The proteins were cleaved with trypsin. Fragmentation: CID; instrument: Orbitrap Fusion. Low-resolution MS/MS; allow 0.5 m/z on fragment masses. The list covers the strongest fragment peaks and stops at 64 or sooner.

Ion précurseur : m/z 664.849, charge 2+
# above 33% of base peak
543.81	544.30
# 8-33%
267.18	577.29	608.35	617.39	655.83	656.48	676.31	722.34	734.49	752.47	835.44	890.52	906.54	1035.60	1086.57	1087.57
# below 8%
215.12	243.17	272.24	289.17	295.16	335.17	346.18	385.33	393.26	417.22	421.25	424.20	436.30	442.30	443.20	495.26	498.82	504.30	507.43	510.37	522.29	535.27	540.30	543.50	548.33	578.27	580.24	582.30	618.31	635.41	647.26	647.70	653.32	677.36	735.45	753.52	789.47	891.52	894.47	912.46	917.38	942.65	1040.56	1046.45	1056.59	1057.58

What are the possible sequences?
EIPVTLVC(cam)AGNR (99%)

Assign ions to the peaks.
- y2, 289.17
- y3, 346.18
- y4, 417.22
- y5, 577.29
- y6, 676.31
- y7, 789.47
- y8, 890.52
- y9 2+, 495.26
- y10, 1086.57
- y10 2+, 543.81
- b2, 243.17
- b5, 540.30
- b6, 653.32
- b7, 752.47
- b8, 912.46
- b10, 1040.56
- b4-H2O, 421.25
- b5-H2O, 522.29
- b6-H2O, 635.41
- b7-H2O, 734.49
- b8-H2O, 894.47
- a2, 215.12
- parent-H2O 2+, 655.83
- y5 M+1, 578.27
- y6 M+1, 677.36
- b7-H2O M+1, 735.45
- b7 M+1, 753.52
- y8 M+1, 891.52
- y10 M+1, 1087.57

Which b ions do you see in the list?
b2, b5, b6, b7, b8 and b10.

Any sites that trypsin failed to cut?
No missed sites.

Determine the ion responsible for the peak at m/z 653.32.
Identity of m/z 653.32: b6 - the first 6 residues (EIPVTL), charge 1+.

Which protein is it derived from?
Nitrate reductase (AB1Y20_022761, A0AB34JHZ0), residues 143 to 154.